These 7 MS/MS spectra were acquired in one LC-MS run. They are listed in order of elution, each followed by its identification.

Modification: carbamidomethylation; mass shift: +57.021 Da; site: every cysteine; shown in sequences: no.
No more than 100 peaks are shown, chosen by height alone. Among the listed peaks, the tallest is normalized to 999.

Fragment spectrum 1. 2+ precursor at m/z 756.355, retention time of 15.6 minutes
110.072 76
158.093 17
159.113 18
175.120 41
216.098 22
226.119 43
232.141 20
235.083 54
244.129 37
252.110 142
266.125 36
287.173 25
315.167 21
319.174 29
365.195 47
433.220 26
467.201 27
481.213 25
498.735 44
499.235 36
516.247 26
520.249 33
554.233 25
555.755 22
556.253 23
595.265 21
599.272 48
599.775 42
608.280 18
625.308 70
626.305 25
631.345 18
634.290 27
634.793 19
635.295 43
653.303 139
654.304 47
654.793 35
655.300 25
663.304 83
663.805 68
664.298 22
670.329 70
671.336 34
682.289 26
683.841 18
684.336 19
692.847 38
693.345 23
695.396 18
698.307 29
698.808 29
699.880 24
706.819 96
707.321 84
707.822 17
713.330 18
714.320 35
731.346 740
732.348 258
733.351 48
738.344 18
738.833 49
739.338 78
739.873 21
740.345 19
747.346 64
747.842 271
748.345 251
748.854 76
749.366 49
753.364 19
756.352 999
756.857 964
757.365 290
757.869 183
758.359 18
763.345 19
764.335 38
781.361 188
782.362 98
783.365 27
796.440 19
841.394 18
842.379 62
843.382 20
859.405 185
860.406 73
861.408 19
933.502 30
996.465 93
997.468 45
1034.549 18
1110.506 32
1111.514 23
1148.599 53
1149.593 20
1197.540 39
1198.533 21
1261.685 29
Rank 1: VSGASNHQPNSNSGR 0.99
Modifications: none | Source protein: Isoleucine--tRNA ligase, mitochondrial (IARS2, Q9NSE4)
Peak annotations: immonium H = 110.072, y1-NH3 = 158.093, a2 = 159.113, y1 = 175.120, int SGA = 216.098, b3-H2O = 226.119, y2 = 232.141, b3 = 244.129, int NH = 252.110, int HQ = 266.125, a4 = 287.173, b4 = 315.167, y3 = 319.174, y4 = 433.220, int SNHQ = 467.201, y9++ = 498.735, y9++ isotope = 499.235, b6 = 516.247, y5 = 520.249, y10++ = 555.755, y10++ isotope = 556.253, y11++ = 599.272, y11++ isotope = 599.775, a7 = 625.308, y6 = 634.290, b7-H2O = 635.295, b7 = 653.303, b7 isotope = 654.304, y13-NH3++ = 654.793, y13-NH3++ isotope = 655.300, y13++ = 663.304, y13++ isotope = 663.805, y14-NH3++ = 698.307, y14-NH3++ isotope = 698.808, y14++ = 706.819, y14++ isotope = 707.321, y14++ 2nd isotope = 707.822, y7-H2O = 713.330, y7-NH3 = 714.320, y7 = 731.346, y7 isotope = 732.348, y7 2nd isotope = 733.351, precursor-H2O++ = 747.346, precursor-NH3++ = 747.842, precursor-NH3++ isotope = 748.345, a8 = 753.364, precursor++ = 756.352, precursor++ isotope = 756.857, precursor++ 2nd isotope = 757.365, precursor++ 3rd isotope = 757.869, b8-H2O = 763.345, b8-NH3 = 764.335, b8 = 781.361, b8 isotope = 782.362, b8 2nd isotope = 783.365, y8-H2O = 841.394, y8-NH3 = 842.379, y8-NH3 isotope = 843.382, y8 = 859.405, y8 isotope = 860.406, y8 2nd isotope = 861.408, y9 = 996.465, y9 isotope = 997.468, y10 = 1110.506, y10 isotope = 1111.514, y11 = 1197.540

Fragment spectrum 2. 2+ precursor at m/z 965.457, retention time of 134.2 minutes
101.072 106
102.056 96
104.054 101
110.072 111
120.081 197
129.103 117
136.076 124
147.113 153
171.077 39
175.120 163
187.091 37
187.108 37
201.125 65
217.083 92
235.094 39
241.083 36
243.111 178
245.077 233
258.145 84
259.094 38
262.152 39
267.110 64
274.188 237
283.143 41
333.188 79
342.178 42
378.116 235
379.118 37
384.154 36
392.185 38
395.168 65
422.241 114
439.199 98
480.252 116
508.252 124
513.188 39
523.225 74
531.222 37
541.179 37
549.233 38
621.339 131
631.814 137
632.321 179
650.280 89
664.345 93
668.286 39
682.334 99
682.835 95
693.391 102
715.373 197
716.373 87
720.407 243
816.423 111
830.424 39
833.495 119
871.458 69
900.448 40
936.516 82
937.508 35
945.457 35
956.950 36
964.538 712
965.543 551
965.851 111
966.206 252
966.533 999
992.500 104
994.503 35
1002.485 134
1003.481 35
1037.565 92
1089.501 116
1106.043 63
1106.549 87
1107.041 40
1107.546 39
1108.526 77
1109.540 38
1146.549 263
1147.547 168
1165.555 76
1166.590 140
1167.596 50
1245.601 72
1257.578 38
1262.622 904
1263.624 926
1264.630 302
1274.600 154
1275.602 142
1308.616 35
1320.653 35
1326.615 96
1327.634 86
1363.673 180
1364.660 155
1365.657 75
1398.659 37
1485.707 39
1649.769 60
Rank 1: SSTSGFTPGGGGSSVSMIASR 0.99
Modifications: none | Source protein: Nuclear autoantigenic sperm protein (NASP, P49321)
Peak annotations: immonium M = 104.054, immonium F = 120.081, y1 = 175.120, y2 = 262.152, y3 = 333.188, b6-H2O = 549.233, y14++ = 631.814, y14++ isotope = 632.321, b7-H2O = 650.280, y6 = 664.345, b7 = 668.286, y15++ = 682.334, y15++ isotope = 682.835, precursor-NH3++ = 956.950, y10 = 994.503, y13 = 1165.555, y14-NH3 = 1245.601, y14 = 1262.622, y14 isotope = 1263.624, y14 2nd isotope = 1264.630, y15 = 1363.673

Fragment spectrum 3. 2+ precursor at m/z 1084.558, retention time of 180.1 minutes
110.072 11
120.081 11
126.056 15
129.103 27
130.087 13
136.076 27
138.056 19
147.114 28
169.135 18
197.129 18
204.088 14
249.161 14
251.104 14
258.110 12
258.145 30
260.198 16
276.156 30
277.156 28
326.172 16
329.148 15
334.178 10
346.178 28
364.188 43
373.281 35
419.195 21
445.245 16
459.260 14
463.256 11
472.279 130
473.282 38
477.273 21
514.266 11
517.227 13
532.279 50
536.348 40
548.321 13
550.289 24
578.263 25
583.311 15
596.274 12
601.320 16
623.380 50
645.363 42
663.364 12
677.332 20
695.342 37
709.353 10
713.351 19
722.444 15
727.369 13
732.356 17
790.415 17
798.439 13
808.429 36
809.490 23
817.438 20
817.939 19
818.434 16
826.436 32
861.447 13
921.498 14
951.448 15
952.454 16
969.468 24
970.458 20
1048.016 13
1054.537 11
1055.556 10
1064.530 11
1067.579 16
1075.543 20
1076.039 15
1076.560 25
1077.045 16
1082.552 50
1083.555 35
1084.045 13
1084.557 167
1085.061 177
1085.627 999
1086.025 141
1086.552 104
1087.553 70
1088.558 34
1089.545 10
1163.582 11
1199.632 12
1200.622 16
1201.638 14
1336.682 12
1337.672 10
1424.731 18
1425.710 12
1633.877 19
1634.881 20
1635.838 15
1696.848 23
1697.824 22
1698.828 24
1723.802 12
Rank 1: TSSATSPISHLPGSLMEPVEK 0.99
Modifications: none | Source protein: FAST kinase domain-containing protein 4 (TBRG4, Q969Z0)
Peak annotations: immonium H = 110.072, y1-H2O = 129.103, y1-NH3 = 130.087, y1 = 147.114, b3-H2O = 258.110, y2-H2O = 258.145, y2 = 276.156, int EPV = 326.172, b4-H2O = 329.148, y4 = 472.279, y4 isotope = 473.282, b6-H2O = 517.227, int PISHL = 548.321, y5-H2O = 583.311, y5 = 601.320, b8-H2O = 727.369, y6 = 732.356, y15-H2O++ = 808.429, y15++ = 817.438, y15++ isotope = 817.939, y15++ 2nd isotope = 818.434, b10-H2O = 951.448, b10-H2O isotope = 952.454, b10 = 969.468, b11-H2O = 1064.530, precursor-H2O++ = 1075.543, precursor-H2O++ isotope = 1076.039, b11 = 1082.552, b11 isotope = 1083.555, precursor++ = 1084.557, precursor++ isotope = 1085.061, y10 = 1086.552, y10 isotope = 1087.553, y10 2nd isotope = 1088.558, y11 = 1199.632, y12 = 1336.682, y15 = 1633.877, y15 isotope = 1634.881, b17 = 1696.848

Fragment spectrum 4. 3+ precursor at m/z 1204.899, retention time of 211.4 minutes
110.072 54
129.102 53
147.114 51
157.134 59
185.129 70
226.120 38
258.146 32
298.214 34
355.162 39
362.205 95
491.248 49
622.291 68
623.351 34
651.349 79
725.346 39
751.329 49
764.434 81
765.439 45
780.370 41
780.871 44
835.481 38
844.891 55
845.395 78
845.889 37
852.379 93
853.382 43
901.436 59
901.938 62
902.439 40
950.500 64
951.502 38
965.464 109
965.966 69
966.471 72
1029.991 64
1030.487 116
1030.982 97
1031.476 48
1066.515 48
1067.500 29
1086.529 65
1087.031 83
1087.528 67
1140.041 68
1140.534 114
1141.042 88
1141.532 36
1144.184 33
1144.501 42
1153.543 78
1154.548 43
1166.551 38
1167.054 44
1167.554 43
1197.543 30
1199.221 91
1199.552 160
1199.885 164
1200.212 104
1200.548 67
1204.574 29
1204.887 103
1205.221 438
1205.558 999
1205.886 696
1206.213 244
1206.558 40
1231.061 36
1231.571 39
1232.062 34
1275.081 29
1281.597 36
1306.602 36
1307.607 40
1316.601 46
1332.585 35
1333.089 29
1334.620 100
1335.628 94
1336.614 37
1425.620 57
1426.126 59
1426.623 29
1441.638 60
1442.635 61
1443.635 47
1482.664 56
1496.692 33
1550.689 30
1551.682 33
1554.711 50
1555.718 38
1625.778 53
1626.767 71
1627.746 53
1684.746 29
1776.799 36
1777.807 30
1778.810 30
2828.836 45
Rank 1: ALLTDHLADCSHPQELQELCQSTLTEMESQK 0.99
Modifications: only the fixed ones | Source protein: Nucleolar protein 14 (NOP14, P78316)
Peak annotations: immonium H = 110.072, y1-H2O = 129.102, y1 = 147.114, a2 = 157.134, b2 = 185.129, int PQ = 226.120, y2-NH3 = 258.146, b3 = 298.214, int PQE = 355.162, y3 = 362.205, y4 = 491.248, y5 = 622.291, a6 = 623.351, b6 = 651.349, int PQELQE = 725.346, y6 = 751.329, b7 = 764.434, b7 isotope = 765.439, b14++ = 780.370, b14++ isotope = 780.871, b8 = 835.481, b15++ = 844.891, b15++ isotope = 845.395, y7 = 852.379, y7 isotope = 853.382, b16++ = 901.436, b16++ isotope = 901.938, b16++ 2nd isotope = 902.439, b9 = 950.500, b9 isotope = 951.502, y8 = 965.464, y8 isotope = 966.471, b18++ = 1029.991, b18++ isotope = 1030.487, b18++ 2nd isotope = 1030.982, b18++ 3rd isotope = 1031.476, y9 = 1066.515, b19++ = 1086.529, b19++ isotope = 1087.031, b19++ 2nd isotope = 1087.528, y19++ = 1140.041, y19++ isotope = 1140.534, y19++ 2nd isotope = 1141.042, y10 = 1153.543, y10 isotope = 1154.548, b20++ = 1166.551, b20++ isotope = 1167.054, b20++ 2nd isotope = 1167.554, precursor-NH3+++ = 1199.221, precursor-NH3+++ isotope = 1199.552, precursor-NH3+++ 2nd isotope = 1199.885, precursor-NH3+++ 3rd isotope = 1200.212, y11 = 1281.597, b12-H2O = 1316.601, b12 = 1334.620, b12 isotope = 1335.628, y12 = 1441.638, y12 isotope = 1442.635, y12 2nd isotope = 1443.635, y13 = 1554.711, y13 isotope = 1555.718

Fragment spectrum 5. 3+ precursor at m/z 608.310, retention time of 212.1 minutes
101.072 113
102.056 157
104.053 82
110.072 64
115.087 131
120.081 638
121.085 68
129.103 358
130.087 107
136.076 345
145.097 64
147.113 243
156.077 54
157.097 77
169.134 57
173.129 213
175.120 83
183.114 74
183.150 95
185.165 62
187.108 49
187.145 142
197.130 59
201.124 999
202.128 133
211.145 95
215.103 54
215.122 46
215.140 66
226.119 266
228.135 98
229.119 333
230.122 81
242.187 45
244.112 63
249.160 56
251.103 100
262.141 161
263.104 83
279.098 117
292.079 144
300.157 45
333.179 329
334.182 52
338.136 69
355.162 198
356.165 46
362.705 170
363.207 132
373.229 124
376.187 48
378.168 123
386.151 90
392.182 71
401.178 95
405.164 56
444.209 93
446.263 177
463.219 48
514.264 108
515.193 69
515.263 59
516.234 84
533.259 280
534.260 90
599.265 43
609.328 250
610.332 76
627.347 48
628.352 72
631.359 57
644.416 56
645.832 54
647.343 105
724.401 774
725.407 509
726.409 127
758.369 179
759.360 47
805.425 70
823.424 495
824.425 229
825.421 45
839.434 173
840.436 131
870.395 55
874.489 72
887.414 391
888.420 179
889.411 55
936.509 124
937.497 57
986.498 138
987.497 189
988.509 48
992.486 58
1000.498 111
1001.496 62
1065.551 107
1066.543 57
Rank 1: KLMCPQEIVDYIADK 0.99
Modifications: only the fixed ones | Source protein: Acyl carrier protein, mitochondrial (NDUFAB1, O14561)
Peak annotations: immonium Q = 101.072, immonium E = 102.056, immonium M = 104.053, y1-H2O = 129.103, y1-NH3 = 130.087, immonium Y = 136.076, y1 = 147.113, y4-NH3++ = 215.122, b2 = 242.187, y2 = 262.141, int IAD = 300.157, y3 = 333.179, y3 isotope = 334.182, int PQE = 355.162, int PQE isotope = 356.165, b3 = 373.229, int VDY = 378.168, int CPQ = 386.151, int DYI = 392.182, int LMC = 405.164, b7++ = 444.209, y4 = 446.263, int DYIA = 463.219, int CPQE = 515.193, b4-NH3 = 516.234, b4 = 533.259, b4 isotope = 534.260, y11++ = 645.832, b6 = 758.369, y7 = 823.424, y7 isotope = 824.425, y7 2nd isotope = 825.421, b7-NH3 = 870.395, b7 = 887.414, b7 isotope = 888.420, y8 = 936.509, b8 = 1000.498, b8 isotope = 1001.496, y9 = 1065.551

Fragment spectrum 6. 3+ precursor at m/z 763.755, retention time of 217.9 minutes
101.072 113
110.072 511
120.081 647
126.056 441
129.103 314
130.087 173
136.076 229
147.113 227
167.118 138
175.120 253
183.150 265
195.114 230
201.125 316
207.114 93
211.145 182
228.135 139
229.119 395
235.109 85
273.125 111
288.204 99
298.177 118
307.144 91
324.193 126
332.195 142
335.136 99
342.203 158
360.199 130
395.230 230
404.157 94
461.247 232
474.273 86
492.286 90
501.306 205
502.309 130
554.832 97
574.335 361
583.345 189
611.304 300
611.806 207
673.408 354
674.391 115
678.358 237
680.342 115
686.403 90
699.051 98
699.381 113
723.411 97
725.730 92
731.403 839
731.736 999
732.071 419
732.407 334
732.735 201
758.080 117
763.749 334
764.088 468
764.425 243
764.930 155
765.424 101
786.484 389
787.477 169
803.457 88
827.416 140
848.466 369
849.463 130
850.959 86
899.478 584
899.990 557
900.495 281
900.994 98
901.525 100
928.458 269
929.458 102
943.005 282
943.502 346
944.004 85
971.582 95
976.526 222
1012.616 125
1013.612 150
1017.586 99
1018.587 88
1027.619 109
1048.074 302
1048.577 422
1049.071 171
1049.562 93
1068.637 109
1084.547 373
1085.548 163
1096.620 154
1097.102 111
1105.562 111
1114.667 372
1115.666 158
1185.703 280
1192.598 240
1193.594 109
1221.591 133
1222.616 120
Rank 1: PPPLSPPVLGLHGVTFGYQGQK 0.99
Modifications: none | Source protein: ATP-binding cassette sub-family F member 1 (ABCF1, Q8NE71)
Peak annotations: immonium Q = 101.072, immonium H = 110.072, immonium F = 120.081, y1-H2O = 129.103, y1-NH3 = 130.087, immonium Y = 136.076, y1 = 147.113, a2 = 167.118, b2 = 195.114, int PLS = 298.177, y3 = 332.195, int PPLS = 395.230, b5-H2O = 474.273, b5 = 492.286, y11++ = 611.304, y11++ isotope = 611.806, y6 = 680.342, y20+++ = 699.051, y20+++ isotope = 699.381, y21+++ = 731.403, y21+++ isotope = 731.736, y21+++ 2nd isotope = 732.071, y21+++ 3rd isotope = 732.407, precursor-NH3+++ = 758.080, precursor+++ = 763.749, precursor+++ isotope = 764.088, precursor+++ 2nd isotope = 764.425, y7 = 827.416, y16++ = 850.959, y17++ = 899.478, y8 = 928.458, y8 isotope = 929.458, y18++ = 943.005, y18++ isotope = 943.502, y18++ 2nd isotope = 944.004, y20++ = 1048.074, y20++ isotope = 1048.577, y20++ 2nd isotope = 1049.071, b11 = 1068.637, y10 = 1084.547, y10 isotope = 1085.548, y21++ = 1096.620, y11 = 1221.591

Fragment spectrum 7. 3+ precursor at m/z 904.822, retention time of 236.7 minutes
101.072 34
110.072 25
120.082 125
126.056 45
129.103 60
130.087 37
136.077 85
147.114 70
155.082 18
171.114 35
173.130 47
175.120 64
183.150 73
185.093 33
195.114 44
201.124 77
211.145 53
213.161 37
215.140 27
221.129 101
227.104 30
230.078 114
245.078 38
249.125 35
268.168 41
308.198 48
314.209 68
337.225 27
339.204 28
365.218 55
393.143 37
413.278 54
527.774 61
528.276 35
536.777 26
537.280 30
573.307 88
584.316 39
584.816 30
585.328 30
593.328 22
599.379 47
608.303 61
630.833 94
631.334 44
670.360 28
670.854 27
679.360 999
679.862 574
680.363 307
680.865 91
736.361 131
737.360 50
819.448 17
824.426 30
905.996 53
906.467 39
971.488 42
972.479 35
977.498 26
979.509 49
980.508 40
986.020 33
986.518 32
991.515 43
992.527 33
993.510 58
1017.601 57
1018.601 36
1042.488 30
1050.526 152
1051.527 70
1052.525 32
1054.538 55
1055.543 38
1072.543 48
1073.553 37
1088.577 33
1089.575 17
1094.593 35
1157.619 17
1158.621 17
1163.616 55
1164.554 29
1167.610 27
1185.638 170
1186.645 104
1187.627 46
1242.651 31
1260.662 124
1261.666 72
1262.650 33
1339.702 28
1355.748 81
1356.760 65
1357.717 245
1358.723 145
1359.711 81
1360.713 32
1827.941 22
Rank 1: GLPPPPPSPPGFTLPPLGGSLGAGTSTSR 0.98
Modifications: none | Source protein: Mitochondrial import receptor subunit TOM40 homolog (TOMM40, O96008)
Peak annotations: immonium F = 120.082, int PG = 155.082, b2 = 171.114, int SL-CO = 173.130, y1 = 175.120, int LP-CO = 183.150, int PS = 185.093, int PP = 195.114, int SL = 201.124, int LP = 211.145, int TL = 215.140, int FT-CO = 221.129, int FT = 249.125, b3 = 268.168, int LPP = 308.198, a4 = 337.225, b4 = 365.218, y13-H2O++ = 573.307, y6 = 608.303, y14++ = 630.833, y14++ isotope = 631.334, y15-H2O++ = 670.360, y15++ = 679.360, y15++ isotope = 679.862, y15++ 2nd isotope = 680.363, y15++ 3rd isotope = 680.865, y8 = 736.361, y8 isotope = 737.360, y11 = 993.510, y12 = 1050.526, y12 isotope = 1051.527, y12 2nd isotope = 1052.525, y13 = 1163.616, b13 = 1242.651, y14 = 1260.662, y14 isotope = 1261.666, y15-H2O = 1339.702, b14 = 1355.748, b14 isotope = 1356.760, y15 = 1357.717, y15 isotope = 1358.723

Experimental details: Organism(s): Homo sapiens. Fragmentation: HCD.